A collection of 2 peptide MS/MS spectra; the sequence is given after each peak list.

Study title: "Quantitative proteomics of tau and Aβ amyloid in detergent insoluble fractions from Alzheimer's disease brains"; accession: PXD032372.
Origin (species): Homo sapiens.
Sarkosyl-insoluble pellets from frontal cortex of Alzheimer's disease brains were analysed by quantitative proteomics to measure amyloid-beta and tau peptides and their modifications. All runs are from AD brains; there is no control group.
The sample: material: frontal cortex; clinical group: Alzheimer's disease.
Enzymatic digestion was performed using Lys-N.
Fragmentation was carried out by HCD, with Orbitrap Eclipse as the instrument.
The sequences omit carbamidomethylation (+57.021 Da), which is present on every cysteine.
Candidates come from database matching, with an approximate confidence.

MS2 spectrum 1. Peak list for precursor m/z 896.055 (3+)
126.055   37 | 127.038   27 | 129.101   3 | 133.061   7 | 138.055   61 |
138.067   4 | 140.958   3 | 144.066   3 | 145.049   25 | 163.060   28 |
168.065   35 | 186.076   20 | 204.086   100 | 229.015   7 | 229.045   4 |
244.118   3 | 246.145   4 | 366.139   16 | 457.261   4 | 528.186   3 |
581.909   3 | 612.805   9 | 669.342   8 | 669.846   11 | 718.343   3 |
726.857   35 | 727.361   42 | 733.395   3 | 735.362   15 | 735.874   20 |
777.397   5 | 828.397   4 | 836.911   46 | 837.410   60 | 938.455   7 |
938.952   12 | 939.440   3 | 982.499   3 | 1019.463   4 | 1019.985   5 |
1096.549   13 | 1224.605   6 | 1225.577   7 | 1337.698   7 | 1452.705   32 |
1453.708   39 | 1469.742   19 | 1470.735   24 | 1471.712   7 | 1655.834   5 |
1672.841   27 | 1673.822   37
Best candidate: KGRDIYTFDGALN[Glycan:HexNAc2Hex5]
ID confidence: probable, 90%
Could also be: -
Peak identities: {"204.09": "HexNAc", "138.06": "HexNAc fragment", "837.41": "Y1^2 13C", "836.91": "Y1^2", "168.07": "HexNAc-2H2O", "1672.84": "Y1", "1470.74": "Y0 13C", "186.08": "HexNAc-H2O", "1469.74": "Y0", "366.14": "HexHexNAc", "735.36": "Y0^2", "1096.55": "b9", "938.95": "Y2^2 13C", "669.85": "b12^2 13C", "612.81": "b11^2", "669.34": "b12^2", "1337.70": "b12", "133.06": "y1", "938.46": "Y2^2", "1224.61": "b11", "246.15": "y2", "1019.46": "Y3^2", "528.19": "Hex2HexNAc", "733.40": "b6", "144.07": "HexNAc fragment"}

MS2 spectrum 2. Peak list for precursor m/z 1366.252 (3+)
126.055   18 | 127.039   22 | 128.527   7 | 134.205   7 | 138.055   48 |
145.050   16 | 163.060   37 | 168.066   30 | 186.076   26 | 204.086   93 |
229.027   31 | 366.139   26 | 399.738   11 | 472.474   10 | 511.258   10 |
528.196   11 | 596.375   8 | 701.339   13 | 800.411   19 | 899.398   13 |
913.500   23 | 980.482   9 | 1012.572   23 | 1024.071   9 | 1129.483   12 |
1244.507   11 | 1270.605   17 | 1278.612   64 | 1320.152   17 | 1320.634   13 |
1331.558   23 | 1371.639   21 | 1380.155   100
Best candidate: KTENLDVIVN[Glycan:HexNAc2Hex7]VSDTESWDQHVQ
ID confidence: probable, 90%
Could also be: -
Peak identities: {"1380.16": "Y1^2", "204.09": "HexNAc", "1278.61": "Y0^2", "138.06": "HexNAc fragment", "168.07": "HexNAc-2H2O", "366.14": "HexHexNAc", "186.08": "HexNAc-H2O", "1012.57": "b9", "913.50": "b8", "1331.56": "y11", "800.41": "b7", "899.40": "y7", "701.34": "b6", "1129.48": "y9", "1244.51": "y10", "528.20": "Hex2HexNAc", "511.26": "y4"}